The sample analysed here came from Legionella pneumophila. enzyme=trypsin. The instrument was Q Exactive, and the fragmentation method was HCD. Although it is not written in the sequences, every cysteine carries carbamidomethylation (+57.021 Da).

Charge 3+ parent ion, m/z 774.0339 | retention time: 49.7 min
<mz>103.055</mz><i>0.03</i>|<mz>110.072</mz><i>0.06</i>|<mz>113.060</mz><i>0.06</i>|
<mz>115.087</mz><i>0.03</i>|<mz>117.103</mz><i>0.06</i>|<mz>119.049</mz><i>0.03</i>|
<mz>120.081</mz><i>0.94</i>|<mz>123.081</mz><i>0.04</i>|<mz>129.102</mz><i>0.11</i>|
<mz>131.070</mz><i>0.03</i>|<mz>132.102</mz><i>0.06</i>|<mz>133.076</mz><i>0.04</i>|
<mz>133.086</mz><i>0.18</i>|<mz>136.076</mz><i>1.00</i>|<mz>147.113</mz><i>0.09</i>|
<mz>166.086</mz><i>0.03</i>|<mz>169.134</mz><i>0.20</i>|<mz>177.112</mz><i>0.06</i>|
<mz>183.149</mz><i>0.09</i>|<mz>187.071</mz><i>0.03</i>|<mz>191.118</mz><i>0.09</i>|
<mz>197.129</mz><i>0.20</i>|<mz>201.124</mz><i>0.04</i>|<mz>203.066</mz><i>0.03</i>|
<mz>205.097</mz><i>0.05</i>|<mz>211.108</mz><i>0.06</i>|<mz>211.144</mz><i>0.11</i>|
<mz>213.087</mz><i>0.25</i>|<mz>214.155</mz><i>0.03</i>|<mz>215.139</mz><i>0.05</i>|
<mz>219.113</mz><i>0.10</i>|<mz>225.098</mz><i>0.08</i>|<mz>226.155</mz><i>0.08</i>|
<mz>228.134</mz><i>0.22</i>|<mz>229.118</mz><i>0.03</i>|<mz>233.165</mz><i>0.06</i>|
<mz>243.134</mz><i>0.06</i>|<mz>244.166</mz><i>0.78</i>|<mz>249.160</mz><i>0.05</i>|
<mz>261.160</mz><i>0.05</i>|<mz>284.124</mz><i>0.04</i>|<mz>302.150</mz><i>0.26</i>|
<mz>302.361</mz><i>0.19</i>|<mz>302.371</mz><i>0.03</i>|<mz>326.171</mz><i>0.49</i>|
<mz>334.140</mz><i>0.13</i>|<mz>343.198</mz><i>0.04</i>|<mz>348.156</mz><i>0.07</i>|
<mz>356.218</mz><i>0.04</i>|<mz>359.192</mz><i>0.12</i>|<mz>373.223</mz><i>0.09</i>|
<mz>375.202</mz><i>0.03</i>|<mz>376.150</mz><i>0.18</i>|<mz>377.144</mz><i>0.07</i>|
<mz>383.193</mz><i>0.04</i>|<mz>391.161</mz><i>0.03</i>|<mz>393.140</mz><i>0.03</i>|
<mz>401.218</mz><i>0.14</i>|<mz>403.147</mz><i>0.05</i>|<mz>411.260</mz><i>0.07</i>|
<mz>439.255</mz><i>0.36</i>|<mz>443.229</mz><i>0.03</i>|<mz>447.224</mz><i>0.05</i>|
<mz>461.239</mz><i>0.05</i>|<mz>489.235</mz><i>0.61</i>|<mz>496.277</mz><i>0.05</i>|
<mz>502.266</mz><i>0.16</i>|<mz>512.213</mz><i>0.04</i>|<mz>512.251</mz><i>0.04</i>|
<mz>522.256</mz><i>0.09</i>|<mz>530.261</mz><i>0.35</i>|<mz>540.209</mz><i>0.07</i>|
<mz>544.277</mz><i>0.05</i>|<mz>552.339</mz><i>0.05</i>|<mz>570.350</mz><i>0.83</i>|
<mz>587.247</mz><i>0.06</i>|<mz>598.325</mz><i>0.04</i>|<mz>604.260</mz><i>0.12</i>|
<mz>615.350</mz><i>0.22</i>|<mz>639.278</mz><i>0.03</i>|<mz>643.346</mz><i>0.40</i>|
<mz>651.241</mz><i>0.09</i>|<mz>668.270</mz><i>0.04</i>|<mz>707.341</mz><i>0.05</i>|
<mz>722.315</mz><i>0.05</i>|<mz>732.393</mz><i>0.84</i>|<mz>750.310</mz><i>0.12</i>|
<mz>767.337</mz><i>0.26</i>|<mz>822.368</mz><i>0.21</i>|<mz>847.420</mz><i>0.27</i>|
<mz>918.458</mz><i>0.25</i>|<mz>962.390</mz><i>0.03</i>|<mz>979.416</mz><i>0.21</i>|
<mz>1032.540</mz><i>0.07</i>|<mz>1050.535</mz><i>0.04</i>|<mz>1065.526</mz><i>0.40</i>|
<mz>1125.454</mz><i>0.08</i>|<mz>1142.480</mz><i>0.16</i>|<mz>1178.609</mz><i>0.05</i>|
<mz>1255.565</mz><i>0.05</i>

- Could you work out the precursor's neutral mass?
  It is 2319.080 Da, since (m/z − 1.00728) × 3 gives that value.

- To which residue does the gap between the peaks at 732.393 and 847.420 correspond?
  A difference of 115.027 is observed; it matches aspartate (D), residue mass 115.027.

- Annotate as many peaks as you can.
  147.113 y1 +K, 244.166 y2 +P, 359.192 y3 +D, 522.256 y4 +Y, 732.393 y6 +PL, 847.420 y7 +D, 918.458 y8 +A, 1065.526 y9 +F, 1178.609 y10 +I, 228.134 b2 +VQ, 375.202 b3 +F, 767.337 b6 +DNY, 979.416 b8 +PD, 1142.480 b9 +Y, 1255.565 b10 +I, 129.102 y1-H2O, 226.155 y2-H2O, 211.108 b2-NH3, 587.247 b5-NH3, 750.310 b6-NH3, 962.390 b8-NH3, 1125.454 b9-NH3, 183.149 internal PL-CO, 187.071 internal AD, 191.118 internal FA-CO, 211.144 internal PL, 213.087 internal PD, 219.113 internal FA, 233.165 internal IF-CO, 261.160 internal IF, 284.124 internal ADP, 326.171 internal DPL, 334.140 internal FAD, 376.150 internal YPD, 377.144 internal FDN, 391.161 internal QFD, 393.140 internal DNY, 447.224 internal IFAD, 489.235 internal PDYI, 540.209 internal FDNY, 707.341 internal PDYIFA, 120.081 imm. F, 136.076 imm. Y

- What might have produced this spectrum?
  - VQFDNYPDYIFADPLYDPK - 99%

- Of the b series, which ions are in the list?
  b2, b3, b6, b8, b9 and b10.

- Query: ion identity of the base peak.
  It is imm. Y at m/z 136.076: the immonium ion of tyrosine.

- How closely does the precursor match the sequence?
  The error is +2.7 ppm relative to the theoretical m/z of 774.0318.

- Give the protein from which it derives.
  Alpha-2-macroglobulin (NCTC12000_01797, A0A378K9B0), residues 847 to 865; it is shared, with other genes numbering 5.